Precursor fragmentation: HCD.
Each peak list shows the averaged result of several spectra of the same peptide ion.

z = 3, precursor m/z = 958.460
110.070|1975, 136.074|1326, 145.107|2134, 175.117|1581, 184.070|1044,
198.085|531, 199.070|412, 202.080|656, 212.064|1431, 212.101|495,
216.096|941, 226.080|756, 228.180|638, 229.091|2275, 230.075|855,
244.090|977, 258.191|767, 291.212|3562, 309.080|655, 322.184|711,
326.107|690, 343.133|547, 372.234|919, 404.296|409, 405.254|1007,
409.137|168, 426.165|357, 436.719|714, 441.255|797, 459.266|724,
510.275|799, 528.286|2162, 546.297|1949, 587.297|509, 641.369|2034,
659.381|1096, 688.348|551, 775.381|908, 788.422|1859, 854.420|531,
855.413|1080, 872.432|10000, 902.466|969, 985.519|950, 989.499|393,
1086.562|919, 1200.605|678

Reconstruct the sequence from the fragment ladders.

A neutral mass of 2872.358 Da follows from the precursor at m/z 958.460 with charge 3+.

y ladder, starting at 19.018 for water plus a proton, read from the C-terminus:
y1 175.117: +156.099 = R
y2 322.184: +147.067 = F
y4 587.297: +265.113 = a gap, perhaps H + Q
y5 688.348: +101.051 = T
y6 775.381: +87.033 = S
y7 872.432: +97.051 = P
y8 985.519: +113.087 = L/I
y9 1086.562: +101.043 = T
y10 1200.605: +114.043 = N
Remainder from the last y ion to MH+: 1672.76 = a gap, not read here

With a proton (1.007) as the starting point, the b ladder from the N-terminus reads:
b1 258.191: +257.184 = L/I with the terminal +144.10
b2 372.234: +114.043 = N
b3 459.266: +87.032 = S
b4 546.297: +87.031 = S
b5 659.381: +113.084 = L/I
b6 788.422: +129.041 = E
b7 902.466: +114.044 = N
b8 989.499: +87.033 = S

Joining the ladders at b 989.499 and y 1200.605: 684.27 = a gap, not read here

Combined: (+144.10)-LNSSLENS<gap 684.27>NTLPST<gap 265.113>FR. These steps give only the mass of each gap. Read L as L or I.

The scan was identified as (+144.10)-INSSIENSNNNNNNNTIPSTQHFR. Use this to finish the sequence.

NNNNNN accounts for the 684.27 gap (calc. 684.258).
QH accounts for the 265.113 gap (calc. 265.117).
Calculated mass 2872.357 Da; observed 2872.358 Da.

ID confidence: 99%
Interpreted peaks: [(110.070, "imm(H)"), (145.107, "whole tag"), (175.117, "y(1)"), (184.070, "int NS-H2O"), (198.085, "int NT-H2O"), (202.080, "int NS"), (216.096, "int NT"), (226.080, "int EN-H2O"), (229.091, "int NN"), (244.090, "int EN"), (258.191, "b(1)"), (322.184, "y(2)"), (343.133, "int NNN"), (372.234, "b(2)"), (436.719, "y(7)²⁺"), (441.255, "b(3)-H2O"), (459.266, "b(3)"), (528.286, "b(4)-H2O"), (546.297, "b(4)"), (587.297, "y(4)"), (641.369, "b(5)-H2O"), (659.381, "b(5)"), (688.348, "y(5)"), (775.381, "y(6)"), (788.422, "b(6)"), (854.420, "y(7)-H2O"), (855.413, "y(7)-NH3"), (872.432, "y(7)"), (902.466, "b(7)"), (985.519, "y(8)"), (989.499, "b(8)"), (1086.562, "y(9)"), (1200.605, "y(10)")]